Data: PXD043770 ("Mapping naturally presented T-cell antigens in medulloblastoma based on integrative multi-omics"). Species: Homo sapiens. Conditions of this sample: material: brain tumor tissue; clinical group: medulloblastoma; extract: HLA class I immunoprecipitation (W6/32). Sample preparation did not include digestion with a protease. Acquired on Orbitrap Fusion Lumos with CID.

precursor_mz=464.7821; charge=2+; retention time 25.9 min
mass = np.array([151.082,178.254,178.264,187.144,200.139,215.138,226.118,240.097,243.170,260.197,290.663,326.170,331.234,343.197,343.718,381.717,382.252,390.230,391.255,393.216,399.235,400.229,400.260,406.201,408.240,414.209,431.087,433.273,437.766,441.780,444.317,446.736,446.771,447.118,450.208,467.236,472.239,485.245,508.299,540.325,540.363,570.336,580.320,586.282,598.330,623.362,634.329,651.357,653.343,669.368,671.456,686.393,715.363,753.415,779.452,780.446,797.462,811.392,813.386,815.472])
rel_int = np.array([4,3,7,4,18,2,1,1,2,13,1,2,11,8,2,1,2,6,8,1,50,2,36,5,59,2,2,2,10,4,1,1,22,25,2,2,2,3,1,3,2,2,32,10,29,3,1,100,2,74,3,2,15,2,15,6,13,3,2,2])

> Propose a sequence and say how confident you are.
EQRAIAKI (confidence 99%)

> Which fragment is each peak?
m/z 651.357: b6-H2O
m/z 669.368: b6
m/z 399.235: b7(2+)
m/z 400.260: y7(2+)
m/z 580.320: b5-H2O
m/z 598.330: b5
m/z 200.139: int(AK)
m/z 779.452: b7-H2O
m/z 797.462: b7
m/z 260.197: y2
m/z 331.234: y3
m/z 390.230: b7-H2O(2+)
m/z 671.456: y6
m/z 485.245: b4
m/z 243.170: y2-NH3
m/z 570.336: a5
m/z 467.236: b4-H2O
m/z 414.209: b3
m/z 444.317: y4
m/z 290.663: b5-H2O(2+)
m/z 240.097: b2-H2O

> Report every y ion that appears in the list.
y2, y3, y4, y6 and y7.

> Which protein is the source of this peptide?
Eukaryotic translation initiation factor 4 gamma 2 (EIF4G2, P78344), residues 198 to 205.

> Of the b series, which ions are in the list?
b3, b4, b5, b6 and b7.